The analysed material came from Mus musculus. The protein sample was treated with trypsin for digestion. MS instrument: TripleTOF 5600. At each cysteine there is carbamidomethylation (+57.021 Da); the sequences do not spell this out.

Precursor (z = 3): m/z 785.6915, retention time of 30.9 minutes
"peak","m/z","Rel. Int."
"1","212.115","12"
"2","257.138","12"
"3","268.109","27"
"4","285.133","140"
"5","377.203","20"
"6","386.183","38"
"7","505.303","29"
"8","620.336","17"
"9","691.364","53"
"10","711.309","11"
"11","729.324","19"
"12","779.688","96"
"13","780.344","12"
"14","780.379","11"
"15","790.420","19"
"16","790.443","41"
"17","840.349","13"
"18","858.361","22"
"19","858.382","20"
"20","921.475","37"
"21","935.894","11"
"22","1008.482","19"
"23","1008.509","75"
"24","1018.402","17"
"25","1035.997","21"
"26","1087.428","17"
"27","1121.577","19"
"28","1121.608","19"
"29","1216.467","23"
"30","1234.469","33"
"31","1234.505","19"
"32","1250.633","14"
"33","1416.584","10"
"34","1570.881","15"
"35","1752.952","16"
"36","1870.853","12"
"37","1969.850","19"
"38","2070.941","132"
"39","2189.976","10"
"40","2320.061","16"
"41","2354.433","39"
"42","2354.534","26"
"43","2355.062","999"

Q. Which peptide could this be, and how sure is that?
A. FHTVDEECSELSMVADKTEK
Confidence in the match: 0.99

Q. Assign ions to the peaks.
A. [(2355.06, "precursor"), (285.13, "b2"), (2070.94, "y18"), (779.69, "precursor-H2O^3"), (1008.51, "y9"), (691.36, "y6"), (386.18, "b3"), (921.48, "y8"), (1234.47, "b10"), (505.30, "y4"), (1216.47, "b10-H2O"), (858.36, "b7"), (377.20, "y3"), (729.32, "b6"), (790.42, "y7"), (1121.58, "y10"), (1969.85, "y17"), (1087.43, "b9-H2O"), (1018.40, "b8"), (620.34, "y5"), (1250.63, "y11"), (840.35, "b7-H2O"), (257.14, "a2"), (711.31, "b6-H2O"), (935.89, "y16^2"), (1416.58, "b12-H2O"), (2189.98, "y19-H2O")]

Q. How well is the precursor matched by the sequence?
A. With a calculated m/z of 785.6875, the error comes to +5.1 ppm.

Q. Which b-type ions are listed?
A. b2, b3, b6, b7, b8 and b10.

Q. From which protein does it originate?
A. Major urinary protein 14 (Mup14, B8JI96), residues 45 to 64.